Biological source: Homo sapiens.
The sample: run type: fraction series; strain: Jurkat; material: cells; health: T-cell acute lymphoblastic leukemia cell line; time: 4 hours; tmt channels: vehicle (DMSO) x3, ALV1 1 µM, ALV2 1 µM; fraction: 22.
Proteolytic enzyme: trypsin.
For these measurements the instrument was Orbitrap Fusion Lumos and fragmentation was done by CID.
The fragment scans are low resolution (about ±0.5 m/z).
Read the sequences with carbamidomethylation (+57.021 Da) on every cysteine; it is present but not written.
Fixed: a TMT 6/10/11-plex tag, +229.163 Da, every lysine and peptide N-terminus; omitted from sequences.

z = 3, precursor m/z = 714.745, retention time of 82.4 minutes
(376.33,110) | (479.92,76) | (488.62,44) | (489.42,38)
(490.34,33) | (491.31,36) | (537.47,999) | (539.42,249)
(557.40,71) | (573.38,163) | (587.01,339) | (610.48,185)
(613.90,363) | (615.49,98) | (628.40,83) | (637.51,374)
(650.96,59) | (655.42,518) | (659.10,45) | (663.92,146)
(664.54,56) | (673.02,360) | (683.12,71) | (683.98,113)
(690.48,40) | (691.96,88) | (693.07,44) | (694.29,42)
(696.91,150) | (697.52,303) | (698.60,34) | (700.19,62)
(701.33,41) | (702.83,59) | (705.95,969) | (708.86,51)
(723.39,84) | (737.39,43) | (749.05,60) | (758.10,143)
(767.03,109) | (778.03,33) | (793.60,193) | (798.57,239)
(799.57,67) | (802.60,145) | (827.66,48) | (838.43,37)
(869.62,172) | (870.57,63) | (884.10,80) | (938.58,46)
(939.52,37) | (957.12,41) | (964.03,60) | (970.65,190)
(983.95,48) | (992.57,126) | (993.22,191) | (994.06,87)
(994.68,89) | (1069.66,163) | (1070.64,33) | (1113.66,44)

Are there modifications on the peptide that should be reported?
Modifications to report: none.

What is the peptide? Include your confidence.
KGWQDVTATSAYK (prob. 0.99)

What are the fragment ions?
y1 at 376.33, b4^2 at 479.92, b5^2 at 537.47, y2 at 539.42, b6^2 at 587.01, y3 at 610.48, b7^2 at 637.51, b8^2 at 673.02, y4 at 697.52, y4+i at 698.60, b9^2 at 723.39, b10-H2O^2 at 758.10, b10^2 at 767.03, b11-H2O^2 at 793.60, y5 at 798.57, y5+i at 799.57, a3 or b11^2 at 802.60, y6 at 869.62, y6+i at 870.57, b12^2 at 884.10, y7 at 970.65, y8 at 1069.66, y8+i at 1070.64

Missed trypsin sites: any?
Yes: after K1 (1 in all).